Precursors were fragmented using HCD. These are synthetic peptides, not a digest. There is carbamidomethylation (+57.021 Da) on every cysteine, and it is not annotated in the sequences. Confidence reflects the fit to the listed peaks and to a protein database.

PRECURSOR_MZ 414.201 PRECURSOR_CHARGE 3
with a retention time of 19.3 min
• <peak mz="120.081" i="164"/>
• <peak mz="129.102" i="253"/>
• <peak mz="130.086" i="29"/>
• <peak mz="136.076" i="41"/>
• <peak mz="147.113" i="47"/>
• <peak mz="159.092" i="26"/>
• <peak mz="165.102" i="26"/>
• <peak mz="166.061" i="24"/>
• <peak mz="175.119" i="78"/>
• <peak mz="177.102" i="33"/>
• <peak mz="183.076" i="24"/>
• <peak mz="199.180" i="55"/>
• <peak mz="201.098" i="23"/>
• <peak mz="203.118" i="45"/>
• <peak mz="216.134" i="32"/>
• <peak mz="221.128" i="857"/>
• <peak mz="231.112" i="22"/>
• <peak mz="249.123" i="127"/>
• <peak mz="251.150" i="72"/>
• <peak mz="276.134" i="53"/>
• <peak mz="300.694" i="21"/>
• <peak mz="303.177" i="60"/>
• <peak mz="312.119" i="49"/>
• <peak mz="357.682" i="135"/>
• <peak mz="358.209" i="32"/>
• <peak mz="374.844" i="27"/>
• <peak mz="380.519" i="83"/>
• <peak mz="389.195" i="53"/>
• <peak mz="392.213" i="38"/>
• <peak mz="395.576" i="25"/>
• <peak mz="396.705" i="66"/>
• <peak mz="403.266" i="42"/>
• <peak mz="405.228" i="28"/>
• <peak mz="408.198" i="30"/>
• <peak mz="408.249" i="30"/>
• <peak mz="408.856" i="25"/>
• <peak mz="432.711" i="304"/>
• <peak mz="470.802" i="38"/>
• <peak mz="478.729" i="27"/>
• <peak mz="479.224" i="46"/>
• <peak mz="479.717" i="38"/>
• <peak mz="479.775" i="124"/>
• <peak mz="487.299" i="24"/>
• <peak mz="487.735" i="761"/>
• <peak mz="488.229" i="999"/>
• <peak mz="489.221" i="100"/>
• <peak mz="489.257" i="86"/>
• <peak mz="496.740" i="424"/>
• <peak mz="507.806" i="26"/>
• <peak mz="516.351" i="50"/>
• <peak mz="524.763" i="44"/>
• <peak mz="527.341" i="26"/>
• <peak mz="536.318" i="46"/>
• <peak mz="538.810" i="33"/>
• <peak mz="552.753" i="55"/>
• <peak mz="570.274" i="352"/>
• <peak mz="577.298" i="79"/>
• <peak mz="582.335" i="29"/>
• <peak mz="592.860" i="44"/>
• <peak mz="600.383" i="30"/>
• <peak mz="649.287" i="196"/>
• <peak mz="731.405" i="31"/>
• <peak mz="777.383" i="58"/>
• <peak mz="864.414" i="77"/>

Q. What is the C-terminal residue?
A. Arginine (R).

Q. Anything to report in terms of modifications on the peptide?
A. None to report.

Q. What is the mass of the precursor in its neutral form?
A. Taking the proton mass 1.00728 off the m/z and then multiplying by 3 gives 1239.581 Da.

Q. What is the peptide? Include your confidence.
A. TFQSKCWQR
Confidence: 99%

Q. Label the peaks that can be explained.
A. y1 at 175.119, y2 at 303.177, y3 at 489.257, y4 at 649.287, y5 at 777.383, y5^2 at 389.195, y6 at 864.414, y6^2 at 432.711, y7^2 at 496.740, y8^2 at 570.274, y8^3 at 380.519, b2 at 249.123, y7-H2O^2 at 487.735, y7-NH3^2 at 488.229, b2-H2O at 231.112, a2 at 221.128, prec-H2O^3 at 408.198, int(SK) at 216.134, int(FQ) at 276.134, immonium F at 120.081, immonium W at 159.092